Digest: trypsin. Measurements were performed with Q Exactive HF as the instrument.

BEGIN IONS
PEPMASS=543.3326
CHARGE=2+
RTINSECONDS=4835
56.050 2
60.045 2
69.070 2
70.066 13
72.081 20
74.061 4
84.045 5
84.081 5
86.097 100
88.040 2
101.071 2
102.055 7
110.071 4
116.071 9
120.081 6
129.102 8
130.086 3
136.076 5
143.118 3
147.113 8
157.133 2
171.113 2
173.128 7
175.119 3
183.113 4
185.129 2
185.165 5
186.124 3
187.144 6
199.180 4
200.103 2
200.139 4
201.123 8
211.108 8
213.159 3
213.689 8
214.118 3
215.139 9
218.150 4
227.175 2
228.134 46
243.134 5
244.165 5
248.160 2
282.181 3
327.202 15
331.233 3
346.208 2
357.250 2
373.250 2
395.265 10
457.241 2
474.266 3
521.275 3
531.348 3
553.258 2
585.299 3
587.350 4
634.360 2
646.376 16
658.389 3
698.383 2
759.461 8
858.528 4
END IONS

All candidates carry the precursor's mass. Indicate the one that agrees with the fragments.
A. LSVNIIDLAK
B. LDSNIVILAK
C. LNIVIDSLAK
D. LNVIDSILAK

LNVIDSILAK, candidate D. Totals of matched b and y ions: 4 for A, 3 for B, 6 for C and 9 for D.

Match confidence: near certain, 99%
Annotated peaks: 60.045 immonium S | 72.081 immonium V | 84.081 immonium K-NH3 | 86.097 immonium L/I | 88.040 immonium D | 129.102 y1-H2O | 130.086 y1-NH3 | 147.113 y1 | 157.133 int. LA-CO | 185.129 int. LA | 185.165 int. VI-CO | 186.124 int. NV-CO | 199.180 int. IL-CO | 200.139 a2 | 201.123 y2-NH3 | 211.108 b2-NH3 | 213.159 int. VI | 214.118 int. NV | 218.150 y2 | 227.175 int. IL | 228.134 b2 | 327.202 b3 | 331.233 y3 | 531.348 y5 | 646.376 y6 | 759.461 y7 | 858.528 y8